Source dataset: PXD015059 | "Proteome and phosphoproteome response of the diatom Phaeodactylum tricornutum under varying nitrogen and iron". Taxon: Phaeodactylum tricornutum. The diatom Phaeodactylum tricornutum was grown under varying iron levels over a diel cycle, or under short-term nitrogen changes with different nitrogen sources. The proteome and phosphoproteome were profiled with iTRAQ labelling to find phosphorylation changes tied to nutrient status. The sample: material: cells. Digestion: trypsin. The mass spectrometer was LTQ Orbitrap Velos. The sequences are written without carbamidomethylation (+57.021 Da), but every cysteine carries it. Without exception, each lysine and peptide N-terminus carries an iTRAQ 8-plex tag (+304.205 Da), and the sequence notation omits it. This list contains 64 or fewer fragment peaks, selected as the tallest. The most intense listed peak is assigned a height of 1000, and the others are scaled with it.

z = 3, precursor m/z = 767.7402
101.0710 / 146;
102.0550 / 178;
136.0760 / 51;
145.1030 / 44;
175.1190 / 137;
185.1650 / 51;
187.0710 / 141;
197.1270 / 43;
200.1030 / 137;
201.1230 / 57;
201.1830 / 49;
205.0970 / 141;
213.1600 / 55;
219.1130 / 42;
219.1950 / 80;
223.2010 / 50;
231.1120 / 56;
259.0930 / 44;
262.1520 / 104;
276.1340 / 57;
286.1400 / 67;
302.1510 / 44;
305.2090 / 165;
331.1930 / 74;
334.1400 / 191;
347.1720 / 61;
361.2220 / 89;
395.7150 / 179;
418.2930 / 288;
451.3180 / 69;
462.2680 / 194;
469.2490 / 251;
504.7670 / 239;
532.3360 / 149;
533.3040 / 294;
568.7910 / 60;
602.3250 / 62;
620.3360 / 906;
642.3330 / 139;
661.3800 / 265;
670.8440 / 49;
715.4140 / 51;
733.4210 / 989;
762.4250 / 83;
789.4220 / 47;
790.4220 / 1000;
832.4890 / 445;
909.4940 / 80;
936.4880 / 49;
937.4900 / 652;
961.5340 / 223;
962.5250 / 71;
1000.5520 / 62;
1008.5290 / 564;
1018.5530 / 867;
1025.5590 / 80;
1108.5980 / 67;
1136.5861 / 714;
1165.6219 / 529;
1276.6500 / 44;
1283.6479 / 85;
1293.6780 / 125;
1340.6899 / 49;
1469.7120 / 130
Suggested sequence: LNQ[Deamidated]EFAQFGEVLSATVSR
Estimated probability: 0.98
Other contenders: none in contention
PTMs: deamidation on Q3
Elemental formula: C95[13C]7H161N26[15N]O33
Calculated monoisotopic mass: 2300.1955 Da
Precursor error: +1.4 ppm
Matched intensity: 85%
Bonds covered: 17 of 17
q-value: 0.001
From protein: RRM domain-containing protein (PTTT1_LOCUS36835, A0A8J9T1G1)
Protein positions: 232-249
Taxon: Phaeodactylum tricornutum
Peak assignments: 101.0710 is Imm-Q; 102.0550 is Imm-E; 175.1190 is y1; 185.1650 is internal VL-28; 187.0710 is internal GE; 200.1030 is internal AQ; 201.1230 is internal LS; 205.0970 is internal FG; 213.1600 is internal VL; 219.1130 is internal FA; 259.0930 is internal Q[Deamidated]E; 262.1520 is y2; 276.1340 is internal QF; 286.1400 is internal GEV; 334.1400 is internal FGE; 347.1720 is internal FAQ; 361.2220 is y3; 418.2930 is b1; 462.2680 is y4; 532.3360 is b2; 533.3040 is y5; 602.3250 is y6-18; 620.3360 is y6; 661.3800 is b3; 715.4140 is y7-18; 733.4210 is y7; 762.4250 is a4; 790.4220 is b4; 832.4890 is y8; 909.4940 is a5; 937.4900 is b5; 961.5340 is y9; 1000.5520 is y10-18; 1008.5290 is b6; 1018.5530 is y10; 1108.5980 is a7; 1136.5861 is b7; 1165.6219 is y11; 1276.6500 is y12-17; 1283.6479 is b8; 1293.6780 is y12; 1340.6899 is b9; 1469.7120 is b10